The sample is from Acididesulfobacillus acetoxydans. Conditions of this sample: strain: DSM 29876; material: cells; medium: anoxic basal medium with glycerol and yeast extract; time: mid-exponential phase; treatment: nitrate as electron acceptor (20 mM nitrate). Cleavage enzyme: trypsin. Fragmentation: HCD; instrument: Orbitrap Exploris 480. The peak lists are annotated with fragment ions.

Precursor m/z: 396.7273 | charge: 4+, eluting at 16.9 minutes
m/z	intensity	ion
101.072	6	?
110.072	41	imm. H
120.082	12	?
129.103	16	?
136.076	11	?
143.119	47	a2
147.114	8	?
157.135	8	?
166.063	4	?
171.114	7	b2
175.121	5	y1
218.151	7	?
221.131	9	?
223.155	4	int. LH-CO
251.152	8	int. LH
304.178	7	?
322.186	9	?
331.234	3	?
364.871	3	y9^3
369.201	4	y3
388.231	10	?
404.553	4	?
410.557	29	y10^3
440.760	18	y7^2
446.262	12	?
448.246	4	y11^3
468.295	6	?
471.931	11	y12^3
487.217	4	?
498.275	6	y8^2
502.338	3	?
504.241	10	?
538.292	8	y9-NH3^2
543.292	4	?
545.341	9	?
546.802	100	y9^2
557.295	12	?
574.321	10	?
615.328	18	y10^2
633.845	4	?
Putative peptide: GLALHPDLLREHGR - almost certain, 99%
Modifications: none | Backbone bonds with an ion: 8 of 13 | Source protein: Phosphoglucomutase (DEACI_2489, A0A8S0X5N7) | Protein positions: 215-228 | Protein's organism: Acididesulfobacillus acetoxydans | Precursor neutral mass: 1582.880 Da